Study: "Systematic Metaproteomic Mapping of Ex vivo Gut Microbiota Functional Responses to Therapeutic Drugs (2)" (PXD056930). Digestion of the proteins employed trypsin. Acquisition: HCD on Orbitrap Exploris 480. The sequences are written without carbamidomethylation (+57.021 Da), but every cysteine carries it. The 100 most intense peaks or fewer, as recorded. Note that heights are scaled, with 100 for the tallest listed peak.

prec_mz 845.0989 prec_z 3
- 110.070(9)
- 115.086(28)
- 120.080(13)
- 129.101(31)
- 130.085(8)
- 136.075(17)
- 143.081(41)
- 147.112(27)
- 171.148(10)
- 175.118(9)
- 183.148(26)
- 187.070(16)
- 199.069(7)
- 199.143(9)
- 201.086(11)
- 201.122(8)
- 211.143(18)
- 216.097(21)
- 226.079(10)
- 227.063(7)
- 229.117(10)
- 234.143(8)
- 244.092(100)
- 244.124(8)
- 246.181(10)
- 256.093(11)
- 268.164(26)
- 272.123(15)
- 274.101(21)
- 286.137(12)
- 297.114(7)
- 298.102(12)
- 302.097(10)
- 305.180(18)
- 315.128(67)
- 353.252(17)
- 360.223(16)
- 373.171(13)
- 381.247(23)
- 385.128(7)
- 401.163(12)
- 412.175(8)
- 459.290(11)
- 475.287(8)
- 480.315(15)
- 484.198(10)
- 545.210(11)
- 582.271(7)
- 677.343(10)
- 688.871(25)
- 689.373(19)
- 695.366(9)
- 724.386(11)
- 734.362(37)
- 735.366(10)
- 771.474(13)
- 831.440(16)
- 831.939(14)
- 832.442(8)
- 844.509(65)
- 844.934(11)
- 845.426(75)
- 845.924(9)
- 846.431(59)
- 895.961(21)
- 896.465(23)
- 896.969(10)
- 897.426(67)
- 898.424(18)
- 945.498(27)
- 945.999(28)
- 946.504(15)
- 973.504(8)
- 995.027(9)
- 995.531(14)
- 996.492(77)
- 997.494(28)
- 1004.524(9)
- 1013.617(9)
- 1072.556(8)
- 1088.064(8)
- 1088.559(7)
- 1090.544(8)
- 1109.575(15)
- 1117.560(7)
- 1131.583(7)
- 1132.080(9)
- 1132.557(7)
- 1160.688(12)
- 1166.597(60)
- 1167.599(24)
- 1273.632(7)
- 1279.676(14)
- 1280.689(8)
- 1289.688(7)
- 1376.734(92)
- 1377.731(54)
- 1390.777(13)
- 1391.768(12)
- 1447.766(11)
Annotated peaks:
147.112 y1
246.181 y2
360.223 y3
459.290 y4
771.474 y8
1013.617 y10
1160.688 y11
1390.777 y13
831.440 y16^2+
895.961 y17^2+
945.498 y18^2+
995.027 y19^2+
1088.064 y21^2+
1131.583 y22^2+
143.081 b2
272.123 b3
545.210 b6
129.101 y1-H2O
130.085 y1-NH3
115.086 a2
244.124 a3
256.093 int ESG-H2O
274.101 int ESG
286.137 int GEV
302.097 int EGD
373.171 int SGEV
401.163 int VEGD
120.080 imm(F)
831.939 y16^2+ 13C
832.442 y16^2+ 13C2
896.465 y17^2+ 13C
896.969 y17^2+ 13C2
945.999 y18^2+ 13C
946.504 y18^2+ 13C2
995.531 y19^2+ 13C
1088.559 y21^2+ 13C
1132.080 y22^2+ 13C
Top candidate: AAESGEVVEGDVTEFNKGGVVVNVK - 99%
Molecular formula: C109H177N29O40 | Mass error: +1.6 ppm | Share of listed intensity explained: 29% | Backbone bonds with an ion: 15 of 24 | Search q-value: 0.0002
Further peaks fit a co-eluting peptide: NEAPLGIVYGSDAVASK [z=2] - y2 234.143, b2 244.092, y3 305.180, b3 315.128, y5 475.287, y7 677.343, b7 695.366, y8 734.362, y9 897.426, y10 996.492, y11 1109.575, y12 1166.597, y13 1279.676, y14 1376.734, y15 1447.766